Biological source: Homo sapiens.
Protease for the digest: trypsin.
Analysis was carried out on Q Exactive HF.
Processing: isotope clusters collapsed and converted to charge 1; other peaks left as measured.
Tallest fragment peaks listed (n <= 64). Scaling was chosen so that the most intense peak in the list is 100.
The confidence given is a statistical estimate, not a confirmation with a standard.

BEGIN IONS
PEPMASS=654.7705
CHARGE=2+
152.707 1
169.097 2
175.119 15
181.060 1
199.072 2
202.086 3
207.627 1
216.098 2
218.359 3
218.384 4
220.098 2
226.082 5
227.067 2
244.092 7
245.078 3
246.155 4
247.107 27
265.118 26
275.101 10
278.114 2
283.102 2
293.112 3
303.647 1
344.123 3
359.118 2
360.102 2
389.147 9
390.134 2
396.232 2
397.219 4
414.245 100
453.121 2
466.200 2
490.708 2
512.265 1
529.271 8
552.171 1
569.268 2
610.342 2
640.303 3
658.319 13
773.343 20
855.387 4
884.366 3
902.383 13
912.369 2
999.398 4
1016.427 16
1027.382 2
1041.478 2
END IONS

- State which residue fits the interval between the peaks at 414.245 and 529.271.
  The gap amounts to 115.026; the matching residue is aspartate (D) at residue mass 115.027.

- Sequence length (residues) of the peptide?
  The peptide is 11 residues long.

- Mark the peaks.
  169.097 internal PA, 175.119 y1, 216.098 internal NE-CO, 226.082 internal NE-H2O, 227.067 internal ED-H2O, 244.092 internal NE, 245.078 internal ED, 246.155 y2, 265.118 a2, 275.101 b2-H2O, 278.114 internal YN, 293.112 b2, 359.118 internal NED, 360.102 internal DED, 389.147 b3-H2O, 390.134 b3-NH3, 396.232 y4-H2O, 397.219 y4-NH3, 414.245 y4, 529.271 y5, 640.303 y6-H2O, 658.319 y6, 773.343 y7, 884.366 y8-H2O, 902.383 y8, 999.398 y9-NH3, 1016.427 y9

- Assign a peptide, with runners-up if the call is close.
  EYNEDEDPAAR (prob. 0.99)

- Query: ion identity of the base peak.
  The signal at m/z 414.245 is annotated y4: the last 4 residues (PAAR), charge 1+.

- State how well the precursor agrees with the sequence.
  m/z (calc) = 654.7706; error = -0.1 ppm.

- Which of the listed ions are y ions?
  y1, y2, y4, y5, y6, y7, y8 and y9.